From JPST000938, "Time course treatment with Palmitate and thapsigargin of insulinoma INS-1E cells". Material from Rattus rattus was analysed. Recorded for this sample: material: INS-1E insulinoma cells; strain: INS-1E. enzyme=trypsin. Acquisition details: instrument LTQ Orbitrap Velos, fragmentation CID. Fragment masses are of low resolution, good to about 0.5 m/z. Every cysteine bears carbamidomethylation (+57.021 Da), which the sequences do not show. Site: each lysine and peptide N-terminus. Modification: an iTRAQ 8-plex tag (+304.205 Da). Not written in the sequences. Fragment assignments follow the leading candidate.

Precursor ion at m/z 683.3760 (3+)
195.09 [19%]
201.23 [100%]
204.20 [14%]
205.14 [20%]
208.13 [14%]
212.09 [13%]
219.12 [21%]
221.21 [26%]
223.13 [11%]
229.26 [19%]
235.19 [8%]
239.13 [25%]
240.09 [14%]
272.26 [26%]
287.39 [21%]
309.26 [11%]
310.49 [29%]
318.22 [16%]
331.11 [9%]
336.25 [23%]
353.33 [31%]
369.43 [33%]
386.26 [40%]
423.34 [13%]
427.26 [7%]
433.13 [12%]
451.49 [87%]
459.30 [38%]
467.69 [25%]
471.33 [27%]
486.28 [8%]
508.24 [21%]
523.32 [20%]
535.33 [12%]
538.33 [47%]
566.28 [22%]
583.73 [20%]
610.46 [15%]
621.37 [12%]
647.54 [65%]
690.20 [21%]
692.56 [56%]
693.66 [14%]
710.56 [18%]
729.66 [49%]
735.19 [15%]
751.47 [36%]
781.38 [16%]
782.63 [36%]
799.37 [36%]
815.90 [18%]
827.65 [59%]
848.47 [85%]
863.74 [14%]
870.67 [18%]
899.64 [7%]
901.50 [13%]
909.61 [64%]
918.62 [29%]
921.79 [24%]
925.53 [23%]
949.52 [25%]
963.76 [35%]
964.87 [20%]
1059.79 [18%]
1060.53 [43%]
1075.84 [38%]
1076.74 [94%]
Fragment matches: 451.49 (y1), 523.32 (b2), 538.33 (y2), 751.47 (b4), 799.37 (y12²⁺ or b12²⁺), 901.50 (y5), 963.76 (b6), 964.87 (b6 iso1), 1076.74 (b7)
Best candidate: M(ox)AIDIVLATDM(ox)SK
Est. probability: 99%
Alternatives: nothing close
Molecular formula: C74[13C]14H154N20[15N]2O28S2 | Matched intensity: 20% | Backbone bonds with an ion: 7 of 12 | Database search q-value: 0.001 | Precursor neutral mass: 2047.106 Da